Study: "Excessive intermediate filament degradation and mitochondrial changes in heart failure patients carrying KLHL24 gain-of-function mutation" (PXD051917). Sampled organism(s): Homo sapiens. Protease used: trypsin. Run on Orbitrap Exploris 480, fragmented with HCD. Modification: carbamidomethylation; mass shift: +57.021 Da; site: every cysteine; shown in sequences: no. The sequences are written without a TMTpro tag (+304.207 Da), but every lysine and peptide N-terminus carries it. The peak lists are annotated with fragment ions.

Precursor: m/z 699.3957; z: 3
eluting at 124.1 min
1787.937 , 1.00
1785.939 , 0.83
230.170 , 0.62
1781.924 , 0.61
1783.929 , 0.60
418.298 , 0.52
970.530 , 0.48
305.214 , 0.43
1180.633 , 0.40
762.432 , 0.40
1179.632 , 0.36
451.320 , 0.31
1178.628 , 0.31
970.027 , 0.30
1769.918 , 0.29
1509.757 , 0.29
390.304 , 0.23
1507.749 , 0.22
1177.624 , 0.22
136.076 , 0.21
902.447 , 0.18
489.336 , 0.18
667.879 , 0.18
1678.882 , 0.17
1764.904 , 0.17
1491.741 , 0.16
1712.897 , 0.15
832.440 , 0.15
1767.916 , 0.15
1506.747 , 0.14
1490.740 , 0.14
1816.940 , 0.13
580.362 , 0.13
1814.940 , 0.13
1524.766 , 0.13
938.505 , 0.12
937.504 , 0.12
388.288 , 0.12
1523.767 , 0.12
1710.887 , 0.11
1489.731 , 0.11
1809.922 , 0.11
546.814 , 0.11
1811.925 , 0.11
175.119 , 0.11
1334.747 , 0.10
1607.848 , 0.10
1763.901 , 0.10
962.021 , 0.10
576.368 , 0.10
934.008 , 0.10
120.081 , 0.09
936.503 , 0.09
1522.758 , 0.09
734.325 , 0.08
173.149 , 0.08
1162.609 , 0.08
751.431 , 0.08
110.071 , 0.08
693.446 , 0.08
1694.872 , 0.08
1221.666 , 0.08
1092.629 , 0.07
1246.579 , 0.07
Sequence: no reliable match